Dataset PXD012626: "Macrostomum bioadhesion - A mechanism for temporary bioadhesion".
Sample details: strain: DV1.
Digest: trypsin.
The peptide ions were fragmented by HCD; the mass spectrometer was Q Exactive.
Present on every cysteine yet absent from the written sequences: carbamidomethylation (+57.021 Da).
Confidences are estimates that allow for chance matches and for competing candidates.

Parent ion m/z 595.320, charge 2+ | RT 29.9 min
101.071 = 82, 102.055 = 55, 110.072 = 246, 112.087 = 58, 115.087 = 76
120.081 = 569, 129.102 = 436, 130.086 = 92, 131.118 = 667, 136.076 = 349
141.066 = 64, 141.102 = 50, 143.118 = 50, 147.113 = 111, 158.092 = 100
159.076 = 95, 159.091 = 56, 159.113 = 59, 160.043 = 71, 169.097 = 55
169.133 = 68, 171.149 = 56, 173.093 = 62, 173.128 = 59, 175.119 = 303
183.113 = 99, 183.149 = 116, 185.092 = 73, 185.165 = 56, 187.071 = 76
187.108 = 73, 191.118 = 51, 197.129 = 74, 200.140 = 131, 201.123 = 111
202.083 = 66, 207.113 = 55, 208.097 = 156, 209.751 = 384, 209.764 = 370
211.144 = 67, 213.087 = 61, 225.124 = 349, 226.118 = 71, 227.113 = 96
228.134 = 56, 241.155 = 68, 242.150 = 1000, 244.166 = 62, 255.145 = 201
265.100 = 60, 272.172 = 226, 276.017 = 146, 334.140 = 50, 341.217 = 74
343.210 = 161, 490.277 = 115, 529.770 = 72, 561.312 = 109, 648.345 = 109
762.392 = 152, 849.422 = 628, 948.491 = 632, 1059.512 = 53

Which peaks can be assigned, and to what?
242.150 is b2, 948.491 is y9, 849.422 is y8, 120.081 is imm(F), 225.124 is b2-NH3, 175.119 is y1, 272.172 is y2, 255.145 is y2-NH3, 343.210 is y3, 762.392 is y7, 200.140 is internal QV-CO, 490.277 is y4, 648.345 is y6, 561.312 is y5, 158.092 is y1-NH3, 159.076 is internal SA, 101.071 is imm(Q), 341.217 is b3, 187.108 is internal VS, 529.770 is y10-H2O^2, 202.083 is internal SN, 141.066 is internal SA-H2O, 159.113 is internal VS-CO, 112.087 is imm(R-NH3), 228.134 is internal QV, 169.097 is internal AP, 1059.512 is y10-NH3, 141.102 is internal AP-CO

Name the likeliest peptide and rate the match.
LQVSNSAFAPR, probability 99%

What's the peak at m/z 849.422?
At m/z 849.422: y8, corresponding to the last 8 residues (SNSAFAPR), charge 1+.

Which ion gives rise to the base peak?
The peak at m/z 242.150 is b2: the first 2 residues (LQ), charge 1+.

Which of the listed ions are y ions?
y1, y2, y3, y4, y5, y6, y7, y8 and y9.